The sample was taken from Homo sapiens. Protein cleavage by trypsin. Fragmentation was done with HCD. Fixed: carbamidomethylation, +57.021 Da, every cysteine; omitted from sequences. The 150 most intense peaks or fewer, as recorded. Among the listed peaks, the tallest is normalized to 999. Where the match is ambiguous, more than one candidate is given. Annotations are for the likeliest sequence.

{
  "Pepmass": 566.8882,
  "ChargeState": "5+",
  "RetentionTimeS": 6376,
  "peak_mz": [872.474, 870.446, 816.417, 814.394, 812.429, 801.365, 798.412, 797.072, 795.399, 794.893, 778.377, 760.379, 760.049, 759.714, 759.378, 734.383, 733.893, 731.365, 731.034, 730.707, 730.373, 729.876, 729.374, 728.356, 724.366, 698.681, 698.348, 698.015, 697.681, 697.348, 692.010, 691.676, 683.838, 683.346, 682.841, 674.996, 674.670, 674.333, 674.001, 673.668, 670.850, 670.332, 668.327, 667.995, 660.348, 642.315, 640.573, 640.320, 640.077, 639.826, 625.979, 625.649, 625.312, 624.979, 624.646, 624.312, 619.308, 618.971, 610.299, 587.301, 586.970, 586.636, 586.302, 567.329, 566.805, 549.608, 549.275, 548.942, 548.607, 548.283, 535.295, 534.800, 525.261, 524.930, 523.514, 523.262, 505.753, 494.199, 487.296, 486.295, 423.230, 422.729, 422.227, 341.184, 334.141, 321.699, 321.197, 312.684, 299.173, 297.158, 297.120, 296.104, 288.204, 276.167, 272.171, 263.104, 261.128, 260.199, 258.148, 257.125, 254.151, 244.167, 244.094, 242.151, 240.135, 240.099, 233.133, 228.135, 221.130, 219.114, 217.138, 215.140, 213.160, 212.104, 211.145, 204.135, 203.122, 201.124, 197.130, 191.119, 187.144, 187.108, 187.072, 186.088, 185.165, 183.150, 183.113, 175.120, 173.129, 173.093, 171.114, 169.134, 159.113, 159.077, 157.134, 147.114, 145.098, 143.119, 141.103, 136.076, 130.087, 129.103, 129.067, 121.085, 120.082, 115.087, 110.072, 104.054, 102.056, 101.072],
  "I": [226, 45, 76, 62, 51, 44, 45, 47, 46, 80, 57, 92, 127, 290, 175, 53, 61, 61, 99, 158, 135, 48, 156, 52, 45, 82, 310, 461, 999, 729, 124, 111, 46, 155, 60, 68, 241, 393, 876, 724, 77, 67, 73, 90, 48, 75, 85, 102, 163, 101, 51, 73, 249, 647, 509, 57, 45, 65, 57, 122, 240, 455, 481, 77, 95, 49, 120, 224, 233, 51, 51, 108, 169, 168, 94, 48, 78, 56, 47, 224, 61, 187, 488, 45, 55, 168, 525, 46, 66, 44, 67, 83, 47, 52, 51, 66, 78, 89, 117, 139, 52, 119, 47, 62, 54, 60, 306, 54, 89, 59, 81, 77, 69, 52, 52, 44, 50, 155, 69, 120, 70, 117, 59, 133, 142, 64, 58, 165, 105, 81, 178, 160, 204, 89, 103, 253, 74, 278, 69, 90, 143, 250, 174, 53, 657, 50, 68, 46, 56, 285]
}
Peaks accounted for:
a2: 101.072
immonium H: 110.072
immonium F: 120.082
immonium F+i: 121.085
b2: 129.067
immonium Y: 136.076
internal-GL-28: 143.119
internal-AT-28: 145.098
internal-SV-28: 159.113
internal-GL: 171.114
internal-AT: 173.093
internal-LS-28: 173.129
y1: 175.120
internal-LS-18: 183.113
internal-GQ: 186.088
internal-SV: 187.108
internal-AF-28: 191.119
internal-LS: 201.124
internal-NP: 212.104
internal-AF: 219.114
b3-17: 240.099
internal-GLS-18: 240.135
b3: 257.125
internal-GLS: 258.148
internal-FD: 263.104
internal-QGL: 299.173
y5-17^2: 312.684
y5^2: 321.197
y5^2+i: 321.699
internal-AFD: 334.141
y7^2: 422.227
y7^2+i: 422.729
y7^2+2i: 423.230
y13^3: 524.930
y13^3+i: 525.261
y14^3: 548.607
y14^3+i: 548.942
y14^3+2i: 549.275
y14^3+3i: 549.608
y15^3: 586.302
y15^3+i: 586.636
y15^3+2i: 586.970
y15^3+3i: 587.301
b7-18: 624.312
y16^3: 624.646
y16^3+i: 624.979
y16^3+2i: 625.312
y16^3+3i: 625.649
y17^3: 673.668
y17^3+i: 674.001
y17^3+2i: 674.333
y17^3+3i: 674.670
y18^3: 697.348
y18^3+i: 697.681
y18^3+2i: 698.015
y18^3+3i: 698.348
b8-17: 724.366
y20^3: 759.378
y20^3+i: 759.714
y20^3+2i: 760.049
y20^3+3i: 760.379
y13-17^2: 778.377
y21^3: 797.072
b9: 812.429
Best hit: AGQQGLSVAFDLATHRGYDSDNPRVR (confidence 99%)
Mods: none
Theoretical neutral mass: 2829.3907 Da
Precursor error: +4.9 ppm
Bonds covered: 13 of 25
From protein: Methylmalonyl-CoA mutase, mitochondrial (MMUT, P22033)
Protein positions: 129-154
Neutral mass: 2829.405 Da